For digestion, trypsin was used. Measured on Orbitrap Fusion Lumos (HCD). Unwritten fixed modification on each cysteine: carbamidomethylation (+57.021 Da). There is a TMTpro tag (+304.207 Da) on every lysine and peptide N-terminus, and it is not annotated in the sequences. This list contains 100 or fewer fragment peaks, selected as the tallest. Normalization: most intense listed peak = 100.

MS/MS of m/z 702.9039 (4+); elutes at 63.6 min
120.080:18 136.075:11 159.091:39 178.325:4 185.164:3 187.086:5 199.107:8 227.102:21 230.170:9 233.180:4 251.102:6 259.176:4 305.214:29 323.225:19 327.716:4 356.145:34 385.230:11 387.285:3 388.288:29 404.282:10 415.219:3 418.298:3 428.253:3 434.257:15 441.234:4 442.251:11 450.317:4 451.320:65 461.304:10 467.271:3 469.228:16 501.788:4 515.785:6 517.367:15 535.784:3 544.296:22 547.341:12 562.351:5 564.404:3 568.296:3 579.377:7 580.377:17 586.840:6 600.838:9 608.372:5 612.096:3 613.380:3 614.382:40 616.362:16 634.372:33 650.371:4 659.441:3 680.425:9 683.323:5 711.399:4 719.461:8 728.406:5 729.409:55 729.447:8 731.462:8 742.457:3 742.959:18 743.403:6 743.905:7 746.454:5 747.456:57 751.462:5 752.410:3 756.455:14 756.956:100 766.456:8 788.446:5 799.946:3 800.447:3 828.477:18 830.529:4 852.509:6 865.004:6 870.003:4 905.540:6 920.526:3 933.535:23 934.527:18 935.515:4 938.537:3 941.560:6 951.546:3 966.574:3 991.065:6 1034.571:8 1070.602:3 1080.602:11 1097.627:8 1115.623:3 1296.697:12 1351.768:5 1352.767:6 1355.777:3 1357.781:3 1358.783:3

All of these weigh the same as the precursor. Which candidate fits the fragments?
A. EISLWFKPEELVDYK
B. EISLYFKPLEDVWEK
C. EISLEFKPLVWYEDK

Choice A (EISLWFKPEELVDYK). Matching the b and y ions to the spectrum gives 19 for A, 6 for B and 5 for C.

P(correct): 99%
Fragment ions: y1 451.32, y2 614.38, y3 729.41, y4 828.48, y5 941.56, y6 1070.60, y8 1296.70, y9^2 865.00, y10^2 938.54, b1 434.26, b2 547.34, b3 634.37, b4 747.46, b5 933.54, b6 1080.60, b7^2 756.96, b9^2 870.00, b10^2 934.53, b11^2 991.07, y3-18 711.40, b3-18 616.36, b4-18 729.45, a4 719.46, a5 905.54, int PE-28 199.11, int PE 227.10, int PEE 356.15, int PEEL 469.23, int PEELV 568.30, int FK 580.38, int PEELVD 683.32, int WFK 766.46, int KPEE 788.45, immonium F 120.08, immonium Y 136.08, immonium W 159.09, whole tag 305.21